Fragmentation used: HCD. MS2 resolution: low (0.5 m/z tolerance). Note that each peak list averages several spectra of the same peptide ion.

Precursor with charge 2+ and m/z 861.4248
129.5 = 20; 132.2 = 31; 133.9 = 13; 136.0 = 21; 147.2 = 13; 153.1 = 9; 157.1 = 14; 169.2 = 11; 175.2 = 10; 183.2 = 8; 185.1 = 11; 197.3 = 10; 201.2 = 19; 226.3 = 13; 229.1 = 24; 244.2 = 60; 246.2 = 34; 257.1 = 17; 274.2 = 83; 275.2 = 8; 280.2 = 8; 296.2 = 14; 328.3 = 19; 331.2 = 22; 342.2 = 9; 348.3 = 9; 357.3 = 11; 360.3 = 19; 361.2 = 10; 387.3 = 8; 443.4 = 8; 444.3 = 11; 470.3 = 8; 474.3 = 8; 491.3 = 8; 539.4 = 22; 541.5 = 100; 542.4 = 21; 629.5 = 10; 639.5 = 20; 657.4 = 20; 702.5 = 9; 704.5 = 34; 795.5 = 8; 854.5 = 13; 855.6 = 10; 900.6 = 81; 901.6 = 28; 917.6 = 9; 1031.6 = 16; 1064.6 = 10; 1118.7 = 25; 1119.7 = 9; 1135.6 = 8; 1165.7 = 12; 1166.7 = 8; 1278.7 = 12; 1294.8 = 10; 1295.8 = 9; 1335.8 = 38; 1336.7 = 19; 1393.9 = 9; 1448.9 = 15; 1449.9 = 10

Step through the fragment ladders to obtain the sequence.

The precursor at m/z 861.4248 with charge 2+ has a neutral mass of 1720.835 Da.

Starting from water plus a proton (19.018), the y series reads from the C-terminus:
y1 147.2: +128.2 = K/Q
y2 244.2: +97.0 = P
y3 357.3: +113.1 = L/I
y5 541.5: +184.2 = possibly A + L/I, or P + S
y6 704.5: +163.0 = Y
y8 900.6: +196.1 = possibly P + V
y9 1031.6: +131.0 = M
y10 1118.7: +87.1 = S
y 1278.7: +160.0 = possibly C + G
y 1335.8: +57.1 = G
y 1448.9: +113.1 = L/I
How far from the last y ion to MH+? 272.9 = possibly S + W

With a proton (1.007) as the starting point, the b ladder from the N-terminus reads:
b2 274.2: +273.2 = possibly S + W
b3 387.3: +113.1 = L/I

These singly charged ions give only part of the sequence: <273.2>LG<160.0>SM<196.1>Y<184.2>LP(K/Q). L is written for L/I.

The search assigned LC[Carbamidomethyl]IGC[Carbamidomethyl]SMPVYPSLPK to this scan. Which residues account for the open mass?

LC[Carbamidomethyl] weighs 273.115, for the gap of 273.2.
C[Carbamidomethyl] weighs 160.031, for the gap of 160.0.
PV weighs 196.121, for the gap of 196.1.
PS weighs 184.085, for the gap of 184.2.
Its calculated mass is 1720.835 Da, and the precursor gives 1720.835.

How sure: very strong, 99%
Matched peaks: 136.0 imm(Y), 147.2 y1, 226.3 y2-H2O, 244.2 y2, 246.2 a2, 274.2 b2, 357.3 y3, 387.3 b3, 444.3 b4 or y4, 541.5 y5, 542.4 y5 isotope, 704.5 y6, 900.6 y8, 901.6 y8 isotope, 1031.6 y9, 1118.7 y10, 1119.7 y10 isotope, 1278.7 y11, 1335.8 y12, 1336.7 y12 isotope, 1448.9 y13, 1449.9 y13 isotope